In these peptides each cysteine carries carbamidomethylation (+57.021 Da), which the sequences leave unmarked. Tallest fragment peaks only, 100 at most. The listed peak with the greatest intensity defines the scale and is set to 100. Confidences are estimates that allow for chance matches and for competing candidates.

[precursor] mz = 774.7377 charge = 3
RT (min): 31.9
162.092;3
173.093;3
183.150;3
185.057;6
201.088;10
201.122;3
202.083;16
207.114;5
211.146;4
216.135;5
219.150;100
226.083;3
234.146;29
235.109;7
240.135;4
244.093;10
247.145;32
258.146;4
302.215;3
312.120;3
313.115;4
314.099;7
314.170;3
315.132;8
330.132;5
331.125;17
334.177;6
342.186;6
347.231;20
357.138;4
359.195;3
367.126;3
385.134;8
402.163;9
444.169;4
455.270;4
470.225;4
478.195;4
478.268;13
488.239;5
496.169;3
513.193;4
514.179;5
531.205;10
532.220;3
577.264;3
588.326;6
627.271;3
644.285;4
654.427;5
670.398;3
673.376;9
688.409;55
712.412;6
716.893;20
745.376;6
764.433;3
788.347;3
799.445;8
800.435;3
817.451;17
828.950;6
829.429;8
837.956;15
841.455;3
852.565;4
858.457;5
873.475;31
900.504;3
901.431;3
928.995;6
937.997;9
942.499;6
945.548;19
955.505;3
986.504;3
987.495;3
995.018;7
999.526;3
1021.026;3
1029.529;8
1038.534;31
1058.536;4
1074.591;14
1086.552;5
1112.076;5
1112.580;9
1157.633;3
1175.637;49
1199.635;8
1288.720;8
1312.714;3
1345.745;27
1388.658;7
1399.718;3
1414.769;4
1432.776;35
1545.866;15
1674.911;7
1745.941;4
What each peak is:
| m/z | ion |
|---|---|
| 173.09 | internal EA-CO |
| 183.15 | internal PL-CO |
| 201.09 | internal EA |
| 201.12 | internal LS |
| 202.08 | internal SN |
| 207.11 | internal FS-CO |
| 211.15 | internal PL |
| 216.14 | y2-H2O |
| 219.15 | a2 |
| 226.08 | internal NE-H2O |
| 234.15 | y2 |
| 235.11 | internal FS |
| 240.14 | internal EK-H2O |
| 244.09 | internal NE |
| 247.15 | b2 |
| 258.15 | internal EK |
| 312.12 | internal EAE-H2O |
| 313.12 | internal SNE-H2O |
| 314.17 | internal AEL |
| 315.13 | internal NEA |
| 330.13 | internal EAE |
| 331.13 | internal SNE |
| 334.18 | b3 |
| 342.19 | internal PLM |
| 347.23 | y3 |
| 359.20 | internal TEK |
| 402.16 | internal SNEA |
| 455.27 | internal PLML |
| 478.20 | internal FSNE |
| 478.27 | y4 |
| 488.24 | internal TEKE |
| 577.26 | b5 |
| 588.33 | y10²⁺ |
| 670.40 | y6-H2O |
| 673.38 | y12²⁺ |
| 688.41 | y6 |
| 716.89 | y13²⁺ |
| 764.43 | y14-H2O²⁺ |
| 799.45 | y7-H2O |
| 817.45 | y7 |
| 828.95 | y15-H2O²⁺ |
| 837.96 | y15²⁺ |
| 873.48 | y16²⁺ |
| 929.00 | y17-H2O²⁺ |
| 938.00 | y17²⁺ |
| 945.55 | y8 |
| 986.50 | y18-NH3²⁺ |
| 995.02 | y18²⁺ |
| 1029.53 | y19-H2O²⁺ |
| 1038.53 | y19²⁺ |
| 1074.59 | y9 |
| 1112.08 | y20²⁺ |
| 1112.58 | y20²⁺ M+1 |
| 1157.63 | y10-H2O |
| 1175.64 | y10 |
| 1288.72 | y11 |
| 1345.75 | y12 |
| 1414.77 | y13-H2O |
| 1432.78 | y13 |
| 1545.87 | y14 |
| 1674.91 | y15 |
| 1745.94 | y16 |
What it could be:
* VFSNEAELSGITEKEPLMLSK, very high
Modifications: none
Chemical formula: C102H168N24O35S
Calculated mass: 2321.1825 Da
Bond coverage: 18 of 20
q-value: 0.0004
Order not shown by the fragments: P16-L17, S20-K21

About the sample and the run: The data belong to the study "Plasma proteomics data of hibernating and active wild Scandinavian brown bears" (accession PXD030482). The specimen is from Ursus arctos arctos. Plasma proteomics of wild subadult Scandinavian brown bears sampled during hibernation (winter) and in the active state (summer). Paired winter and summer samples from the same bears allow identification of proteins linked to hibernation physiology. Conditions of this sample: material: blood plasma (EDTA); extract: 50K MWCO filter permeate. The protease here was trypsin. Instrument = Q Exactive HF; fragmentation = HCD.